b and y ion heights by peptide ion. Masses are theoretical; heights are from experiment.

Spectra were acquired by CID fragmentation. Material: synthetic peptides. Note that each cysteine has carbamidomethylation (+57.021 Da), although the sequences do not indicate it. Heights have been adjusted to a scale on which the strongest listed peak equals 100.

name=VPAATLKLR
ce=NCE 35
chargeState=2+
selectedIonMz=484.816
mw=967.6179
'175.119' '3' (y1)
'197.128' '3' (b2)
'268.166' '2' (b3)
'288.203' '2' (y2)
'315.719' '1' (y5^2)
'339.203' '3' (b4)
'341.218' '2' (b7^2)
'351.237' '3' (y6^2)
'386.756' '7' (y7^2)
'397.760' '1' (b8^2)
'416.298' '5' (y3)
'435.282' '100' (y8^2)
'440.250' '3' (b5)
'529.382' '5' (y4)
'553.334' '2' (b6)
'630.430' '10' (y5)
'681.429' '2' (b7)
'701.467' '7' (y6)
'772.504' '15' (y7)
'794.513' '2' (b8)
'869.557' '3' (y8)
END

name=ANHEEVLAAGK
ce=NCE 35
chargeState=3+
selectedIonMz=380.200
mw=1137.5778
'173.608' '6' (y4^2)
'186.087' '2' (b2)
'204.134' '6' (y2)
'230.150' '35' (y5^2)
'275.171' '32' (y3)
'279.684' '6' (y6^2)
'291.119' '4' (b5^2)
'323.146' '4' (b3)
'340.654' '39' (b6^2)
'346.208' '100' (y4)
'397.196' '45' (b7^2)
'432.714' '24' (b8^2)
'452.189' '2' (b4)
'459.293' '57' (y5)
'468.233' '6' (b9^2)
'477.256' '3' (y9^2)
'534.278' '3' (y10^2)
'558.361' '4' (y6)
'581.231' '13' (b5)
'680.300' '31' (b6)
'793.384' '3' (b7)
END

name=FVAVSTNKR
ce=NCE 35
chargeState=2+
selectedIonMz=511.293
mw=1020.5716
'175.119' '7' (y1)
'247.144' '33' (b2)
'303.214' '13' (y2)
'318.181' '34' (b3)
'352.706' '15' (y6^2)
'388.225' '100' (y7^2)
'417.250' '11' (b4)
'437.759' '15' (y8^2)
'504.282' '2' (b5)
'518.305' '12' (y4)
'605.329' '84' (b6)
'704.405' '33' (y6)
'719.372' '1' (b7)
'775.442' '90' (y7)
'847.467' '2' (b8)
'874.510' '2' (y8)
END

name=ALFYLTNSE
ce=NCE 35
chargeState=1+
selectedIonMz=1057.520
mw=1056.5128
'332.197' '6' (b3)
'450.183' '16' (y4)
'495.260' '21' (b4)
'563.267' '33' (y5)
'608.344' '58' (b5)
'709.392' '59' (b6)
'726.330' '31' (y6)
'823.435' '43' (b7)
'873.399' '24' (y7)
'910.467' '100' (b8)
END

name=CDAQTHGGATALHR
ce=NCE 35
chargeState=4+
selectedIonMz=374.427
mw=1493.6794
'156.593' '16' (y2^2)
'175.119' '16' (y1)
'199.787' '5' (y5^3)
'213.135' '24' (y3^2)
'248.653' '13' (y4^2)
'261.480' '1' (y8^3)
'276.065' '19' (b2)
'299.177' '12' (y5^2)
'307.167' '14' (y9^3)
'312.178' '75' (y2)
'334.696' '12' (y6^2)
'340.849' '68' (y10^3)
'347.102' '14' (b3)
'357.137' '30' (b6^2)
'363.206' '17' (y7^2)
'383.535' '5' (y11^3)
'385.648' '3' (b7^2)
'391.717' '30' (y8^2)
'407.215' '100' (y12^3)
'414.159' '2' (b8^2)
'425.262' '45' (y3)
'440.863' '16' (b13^3)
'445.557' '57' (y13^3)
'449.677' '8' (b9^2)
'460.246' '16' (y9^2)
'475.161' '11' (b4)
'496.299' '21' (y4)
'500.201' '15' (b10^2)
'510.770' '23' (y10^2)
'535.720' '8' (b11^2)
'574.800' '6' (y11^2)
'576.208' '3' (b5)
'592.262' '1' (b12^2)
'597.347' '4' (y5)
'782.427' '1' (y8)
END

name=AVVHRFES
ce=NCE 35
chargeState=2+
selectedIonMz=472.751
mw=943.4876
'171.113' '11' (b2)
'235.092' '1' (y2)
'270.181' '3' (b3)
'338.164' '22' (y5^2)
'355.708' '3' (b6^2)
'382.161' '2' (y3)
'387.698' '100' (y6^2)
'407.240' '8' (b4)
'420.230' '57' (b7^2)
'437.233' '7' (y7^2)
'538.262' '16' (y4)
'563.341' '5' (b5)
'675.321' '35' (y5)
'710.410' '3' (b6)
'774.389' '25' (y6)
END

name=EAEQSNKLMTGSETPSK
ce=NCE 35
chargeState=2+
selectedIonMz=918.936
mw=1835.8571
'330.130' '4' (b3)
'331.198' '61' (y3)
'432.245' '45' (y4)
'458.188' '6' (b4)
'525.760' '2' (y10^2)
'545.220' '4' (b5)
'561.288' '8' (y5)
'589.808' '5' (y11^2)
'638.796' '1' (b12^2)
'646.829' '2' (y12^2)
'648.320' '14' (y6)
'659.263' '7' (b6)
'690.345' '7' (y13^2)
'703.317' '2' (b13^2)
'705.341' '55' (y7)
'753.841' '6' (b14^2)
'754.375' '35' (y14^2)
'787.358' '11' (b7)
'802.367' '2' (b15^2)
'806.389' '85' (y8)
'818.896' '37' (y15^2)
'845.883' '7' (b16^2)
'854.415' '49' (y16^2)
'900.442' '88' (b8)
'937.430' '96' (y9)
'1031.483' '31' (b9)
'1050.514' '100' (y10)
'1132.530' '17' (b10)
'1178.609' '33' (y11)
'1189.552' '6' (b11)
'1276.584' '6' (b12)
'1292.651' '26' (y12)
'1379.683' '35' (y13)
'1405.626' '30' (b13)
'1506.674' '43' (b14)
'1507.742' '29' (y14)
'1690.759' '4' (b16)
END

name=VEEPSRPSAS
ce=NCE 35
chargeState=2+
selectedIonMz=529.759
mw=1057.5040
'229.118' '50' (b2)
'259.140' '3' (y5^2)
'351.182' '3' (y7^2)
'358.161' '37' (b3)
'361.172' '21' (y4)
'398.203' '11' (b7^2)
'415.704' '10' (y8^2)
'441.719' '1' (b8^2)
'455.214' '1' (b4)
'477.238' '25' (b9^2)
'480.225' '3' (y9^2)
'517.273' '3' (y5)
'604.305' '3' (y6)
'698.347' '19' (b6)
'701.358' '100' (y7)
'830.400' '52' (y8)
END

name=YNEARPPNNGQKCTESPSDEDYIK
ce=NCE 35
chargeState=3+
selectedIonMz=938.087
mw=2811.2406
'391.682' '1' (y6^2)
'407.156' '5' (b3)
'414.704' '2' (b7^2)
'423.260' '18' (y3)
'471.725' '6' (b8^2)
'478.193' '5' (b4)
'527.240' '4' (y9^2)
'528.747' '2' (b9^2)
'538.287' '10' (y4)
'591.762' '3' (y10^2)
'621.286' '8' (b11^2)
'634.294' '100' (b5)
'642.286' '2' (y11^2)
'667.330' '36' (y5)
'685.334' '10' (b12^2)
'722.301' '8' (y12^2)
'731.347' '7' (b6)
'765.349' '36' (b13^2)
'782.357' '7' (y6)
'786.348' '23' (y13^2)
'815.873' '16' (b14^2)
'828.400' '2' (b7)
'869.389' '8' (y7)
'878.888' '10' (y15^2)
'880.394' '52' (b15^2)
'923.910' '23' (b16^2)
'942.443' '5' (b8)
'966.441' '51' (y8)
'972.437' '2' (b17^2)
'992.931' '11' (y17^2)
'1015.953' '2' (b18^2)
'1041.458' '1' (y18^2)
'1053.474' '48' (y9)
'1056.486' '25' (b9)
'1073.466' '41' (b19^2)
'1089.984' '40' (y19^2)
'1113.507' '10' (b10)
'1137.988' '13' (b20^2)
'1168.035' '5' (y20^2)
'1182.516' '16' (y10)
'1195.501' '68' (b21^2)
'1203.553' '13' (y21^2)
'1241.566' '43' (b11)
'1268.074' '25' (y22^2)
'1277.033' '25' (b22^2)
'1283.564' '38' (y11)
'1325.096' '21' (y23^2)
'1333.575' '35' (b23^2)
'1369.661' '14' (b12)
'1443.594' '32' (y12)
'1571.689' '6' (y13)
'1756.769' '2' (y15)
'1846.814' '1' (b16)
END

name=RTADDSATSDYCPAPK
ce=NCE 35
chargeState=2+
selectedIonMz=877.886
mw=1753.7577
'329.193' '4' (b3)
'412.255' '23' (y4)
'444.220' '36' (b4)
'510.715' '1' (b10^2)
'555.250' '3' (y10^2)
'559.247' '58' (b5)
'572.286' '7' (y5)
'592.247' '2' (b11^2)
'646.279' '3' (b6)
'672.262' '3' (b12^2)
'717.316' '6' (b7)
'735.349' '81' (y6)
'749.312' '1' (y14^2)
'756.307' '3' (b14^2)
'818.364' '5' (b8)
'850.376' '4' (y7)
'905.396' '3' (b9)
'937.408' '5' (y8)
'1020.423' '100' (b10)
'1038.456' '3' (y9)
'1109.493' '2' (y10)
'1183.486' '17' (b11)
'1196.525' '51' (y11)
'1311.552' '32' (y12)
'1343.517' '36' (b12)
'1426.579' '1' (y13)
'1511.607' '54' (b14)
'1598.664' '1' (y15)
END

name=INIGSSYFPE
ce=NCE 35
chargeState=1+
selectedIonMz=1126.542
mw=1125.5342
'392.182' '2' (y3)
'485.272' '2' (b5)
'735.367' '16' (b7)
'786.330' '4' (y7)
'882.436' '100' (b8)
'899.415' '12' (y8)
'979.488' '2' (b9)
END

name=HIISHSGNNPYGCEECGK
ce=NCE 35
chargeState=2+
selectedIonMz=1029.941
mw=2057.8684
'364.165' '16' (y3)
'451.266' '4' (b4)
'493.208' '11' (y4)
'529.262' '2' (b10^2)
'588.325' '8' (b5)
'607.234' '1' (y10^2)
'622.250' '6' (y5)
'639.305' '1' (b12^2)
'664.256' '1' (y11^2)
'675.357' '11' (b6)
'692.766' '2' (y12^2)
'732.379' '6' (b7)
'736.282' '2' (y13^2)
'782.281' '18' (y6)
'804.812' '6' (y14^2)
'839.302' '60' (y7)
'846.422' '14' (b8)
'848.328' '10' (y15^2)
'904.870' '48' (y16^2)
'928.378' '20' (b16^2)
'956.889' '18' (b17^2)
'960.465' '84' (b9)
'961.412' '28' (y17^2)
'1002.366' '9' (y8)
'1057.517' '9' (b10)
'1099.418' '100' (y9)
'1213.461' '24' (y10)
'1220.581' '46' (b11)
'1277.602' '15' (b12)
'1327.504' '5' (y11)
'1384.526' '41' (y12)
'1437.633' '10' (b13)
'1471.558' '77' (y13)
'1566.675' '20' (b14)
'1608.617' '20' (y14)
'1695.718' '68' (b15)
'1808.733' '37' (y16)
END

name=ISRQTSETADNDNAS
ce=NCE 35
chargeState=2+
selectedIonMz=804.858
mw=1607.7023
'357.224' '2' (b3)
'485.283' '5' (b4)
'520.200' '3' (y5)
'586.331' '9' (b5)
'602.284' '3' (b11^2)
'635.227' '9' (y6)
'659.797' '3' (b12^2)
'673.363' '13' (b6)
'704.800' '2' (y13^2)
'706.264' '9' (y7)
'716.819' '24' (b13^2)
'748.316' '2' (y14^2)
'752.337' '100' (b14^2)
'903.453' '16' (b8)
'936.354' '3' (y9)
'974.490' '26' (b9)
'1023.386' '6' (y10)
'1089.517' '18' (b10)
'1124.434' '2' (y11)
'1203.560' '8' (b11)
'1252.492' '1' (y12)
'1318.587' '6' (b12)
END